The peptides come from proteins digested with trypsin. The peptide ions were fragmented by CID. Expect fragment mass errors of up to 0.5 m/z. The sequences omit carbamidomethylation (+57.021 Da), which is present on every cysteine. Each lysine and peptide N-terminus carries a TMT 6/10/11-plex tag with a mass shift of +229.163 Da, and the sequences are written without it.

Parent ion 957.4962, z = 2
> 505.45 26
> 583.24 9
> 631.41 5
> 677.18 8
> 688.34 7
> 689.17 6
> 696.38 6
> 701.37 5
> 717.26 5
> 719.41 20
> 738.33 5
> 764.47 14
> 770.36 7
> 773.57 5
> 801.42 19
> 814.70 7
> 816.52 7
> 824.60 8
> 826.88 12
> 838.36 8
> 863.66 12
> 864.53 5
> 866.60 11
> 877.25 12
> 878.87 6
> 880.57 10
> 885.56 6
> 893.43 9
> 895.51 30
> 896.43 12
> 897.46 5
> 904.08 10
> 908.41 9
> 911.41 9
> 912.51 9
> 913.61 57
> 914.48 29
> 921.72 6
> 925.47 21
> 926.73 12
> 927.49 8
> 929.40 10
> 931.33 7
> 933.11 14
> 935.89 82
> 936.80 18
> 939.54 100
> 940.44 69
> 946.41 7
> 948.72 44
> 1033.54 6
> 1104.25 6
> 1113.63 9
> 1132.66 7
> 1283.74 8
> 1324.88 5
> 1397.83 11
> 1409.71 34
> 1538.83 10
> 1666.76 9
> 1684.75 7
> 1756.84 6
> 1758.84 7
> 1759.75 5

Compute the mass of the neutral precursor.
From (m/z − 1.00728) × 2 we get 1912.978 Da.

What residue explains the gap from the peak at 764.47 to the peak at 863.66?
A difference of 99.19 is observed; it matches valine (V), residue mass 99.07.

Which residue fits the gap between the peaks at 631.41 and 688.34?
The gap comes to 56.93. The residue that fits is glycine (G), residue mass 57.02.

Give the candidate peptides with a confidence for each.
SAENGIYSVSGDEK
Match confidence: confident

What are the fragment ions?
505.45 (y2), 631.41 (b4), 688.34 (b5), 764.47 (y5), 773.57 (a6), 801.42 (b6), 863.66 (y6), 864.53 (y6 isotope), 948.72 (precursor-H2O^2), 1033.54 (b8-H2O), 1113.63 (y8), 1132.66 (b9-H2O), 1283.74 (y10), 1397.83 (y11), 1409.71 (b12), 1538.83 (b13)

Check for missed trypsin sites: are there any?
No.

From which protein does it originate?
Sodium- and chloride-dependent creatine transporter 1 (Slc6a8, Q8VBW1), residues 5 to 18.

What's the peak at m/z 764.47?
m/z 764.47 is due to y5, that is, the last 5 residues (SGDEK), charge 1+.